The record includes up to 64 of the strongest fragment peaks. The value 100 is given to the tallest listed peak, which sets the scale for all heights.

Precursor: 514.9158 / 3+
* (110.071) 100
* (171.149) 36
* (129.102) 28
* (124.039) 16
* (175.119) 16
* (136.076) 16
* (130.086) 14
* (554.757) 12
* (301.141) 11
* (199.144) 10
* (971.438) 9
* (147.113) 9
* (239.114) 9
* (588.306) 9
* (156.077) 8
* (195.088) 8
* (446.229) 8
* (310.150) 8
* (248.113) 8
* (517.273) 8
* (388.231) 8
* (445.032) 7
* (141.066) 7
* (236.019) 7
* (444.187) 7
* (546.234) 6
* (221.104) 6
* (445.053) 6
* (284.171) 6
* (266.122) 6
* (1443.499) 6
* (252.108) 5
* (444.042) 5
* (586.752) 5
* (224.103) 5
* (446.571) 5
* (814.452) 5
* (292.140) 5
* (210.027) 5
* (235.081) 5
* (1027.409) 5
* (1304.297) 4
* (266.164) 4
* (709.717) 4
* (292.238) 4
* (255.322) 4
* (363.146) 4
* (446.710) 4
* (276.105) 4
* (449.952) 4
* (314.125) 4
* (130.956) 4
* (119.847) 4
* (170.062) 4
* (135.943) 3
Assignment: VVATHGDM(ox)QAEVNR
Certainty: strong
Modified residues: oxidation on M8
Calculated mass: 1541.7256 Da
Error: -0.0 ppm
Backbone bonds with an ion: 6 of 13
Stretches of unproven order: A3-T4, H5-Q9, V12-N13
Fragment assignments: {"y1+ +R": 175.119, "y3+ +VN": 388.231, "y4+ +E": 517.273, "y5+ +A": 588.306, "y10++": 586.752, "b2+ +VV": 199.144, "y10-CH4SO++": 554.757, "a2+": 171.149, "int(ATH-H2O)": 292.140, "int(ATH)": 310.150, "immonium H": 110.071}

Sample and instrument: Peptides were generated by digestion with trypsin. MS instrument: Q Exactive | fragmentation: HCD.